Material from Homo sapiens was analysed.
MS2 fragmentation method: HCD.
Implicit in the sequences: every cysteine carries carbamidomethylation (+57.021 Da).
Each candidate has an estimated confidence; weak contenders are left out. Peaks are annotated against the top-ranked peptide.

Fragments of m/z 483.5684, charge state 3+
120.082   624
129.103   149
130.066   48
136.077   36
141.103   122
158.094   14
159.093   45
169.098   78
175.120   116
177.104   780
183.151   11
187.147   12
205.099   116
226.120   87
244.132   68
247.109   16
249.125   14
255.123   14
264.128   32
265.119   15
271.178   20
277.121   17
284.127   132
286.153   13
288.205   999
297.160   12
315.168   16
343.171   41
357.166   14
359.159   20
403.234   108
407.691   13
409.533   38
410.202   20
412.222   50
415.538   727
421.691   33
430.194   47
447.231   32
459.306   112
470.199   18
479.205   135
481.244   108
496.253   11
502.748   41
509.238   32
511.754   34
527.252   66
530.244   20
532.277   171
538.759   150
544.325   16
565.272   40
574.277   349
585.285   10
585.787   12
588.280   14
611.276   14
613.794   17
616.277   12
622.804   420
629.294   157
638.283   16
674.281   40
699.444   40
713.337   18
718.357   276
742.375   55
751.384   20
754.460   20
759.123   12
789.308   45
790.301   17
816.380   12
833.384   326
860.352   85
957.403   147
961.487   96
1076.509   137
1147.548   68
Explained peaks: 175.120 is y1 +R | 288.205 is y2 +I | 403.234 is y3 +D | 532.277 is y4 +E | 718.357 is y5 +W | 833.384 is y6 +D | 961.487 is y7 +K | 481.244 is y7²⁺ | 1076.509 is y8 +D | 538.759 is y8²⁺ | 1147.548 is y9 +A | 574.277 is y9²⁺ | 622.804 is y10²⁺ +P | 415.538 is y10³⁺ | 205.099 is b2 +GF | 158.094 is y1-NH3 | 271.178 is y2-NH3 | 530.244 is y8-NH3²⁺ | 565.272 is y9-H2O²⁺ | 613.794 is y10-H2O²⁺ | 713.337 is b7-H2O | 357.166 is b7-H2O²⁺ | 177.104 is a2 | 141.103 is internal PA-CO | 169.098 is internal PA | 244.132 is internal DK | 284.127 is internal PAD | 315.168 is internal ADK | 359.159 is internal DKD | 412.222 is internal PADK | 430.194 is internal ADKD | 527.252 is internal PADKD | 120.082 is immonium F | 159.093 is immonium W
Match: GFPADKDWEDIR
Certainty: firm, 99%
Modified residues: none; Chemical formula: C65H93N17O21; Protein match: Cyclin-dependent kinase 19 (CDK19, Q9BWU1); Location: 260-271; Species: Homo sapiens